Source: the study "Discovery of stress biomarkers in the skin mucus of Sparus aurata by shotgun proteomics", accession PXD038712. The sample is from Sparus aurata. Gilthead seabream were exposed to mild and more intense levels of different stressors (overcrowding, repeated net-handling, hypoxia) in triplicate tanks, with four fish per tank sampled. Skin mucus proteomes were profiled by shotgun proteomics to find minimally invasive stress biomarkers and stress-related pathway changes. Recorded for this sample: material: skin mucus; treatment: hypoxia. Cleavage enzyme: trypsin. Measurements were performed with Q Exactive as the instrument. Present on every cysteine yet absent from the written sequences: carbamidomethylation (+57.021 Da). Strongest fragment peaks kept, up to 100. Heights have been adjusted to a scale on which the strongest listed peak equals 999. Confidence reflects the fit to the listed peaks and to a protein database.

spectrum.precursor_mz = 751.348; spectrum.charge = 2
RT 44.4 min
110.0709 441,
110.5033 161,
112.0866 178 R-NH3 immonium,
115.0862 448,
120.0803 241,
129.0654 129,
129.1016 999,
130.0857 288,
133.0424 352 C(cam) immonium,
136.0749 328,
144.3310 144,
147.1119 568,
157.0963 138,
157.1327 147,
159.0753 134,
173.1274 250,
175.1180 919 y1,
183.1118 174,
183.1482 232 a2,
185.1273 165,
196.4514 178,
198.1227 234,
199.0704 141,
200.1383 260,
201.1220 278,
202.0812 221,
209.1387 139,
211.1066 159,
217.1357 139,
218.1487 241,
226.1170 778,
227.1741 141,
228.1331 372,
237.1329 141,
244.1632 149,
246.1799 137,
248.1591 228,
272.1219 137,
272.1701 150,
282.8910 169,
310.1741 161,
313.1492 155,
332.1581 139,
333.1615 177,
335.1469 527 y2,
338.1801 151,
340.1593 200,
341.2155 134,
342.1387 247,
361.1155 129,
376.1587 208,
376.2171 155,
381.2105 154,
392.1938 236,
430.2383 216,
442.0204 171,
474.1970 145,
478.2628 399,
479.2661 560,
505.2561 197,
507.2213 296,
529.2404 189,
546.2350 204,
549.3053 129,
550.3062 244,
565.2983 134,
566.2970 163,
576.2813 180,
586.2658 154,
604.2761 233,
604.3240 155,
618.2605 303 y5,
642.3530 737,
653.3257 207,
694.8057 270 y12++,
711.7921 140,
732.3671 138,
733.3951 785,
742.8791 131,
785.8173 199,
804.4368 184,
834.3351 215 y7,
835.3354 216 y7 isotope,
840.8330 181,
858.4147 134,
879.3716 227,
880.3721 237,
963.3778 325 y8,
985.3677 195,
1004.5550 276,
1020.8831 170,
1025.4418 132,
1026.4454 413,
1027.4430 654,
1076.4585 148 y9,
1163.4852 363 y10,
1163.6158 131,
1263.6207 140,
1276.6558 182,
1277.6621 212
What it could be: {"LPQSLESEPADCR": 0.90}
Molecular formula: C61H100N18O24S; Backbone bonds with an ion: 8 of 12; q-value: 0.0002; Protein's organism: Sparus aurata; Measured neutral mass: 1500.681 Da; Order not fixed by the main ion series: P2-Q3, S7-E8, P9-D11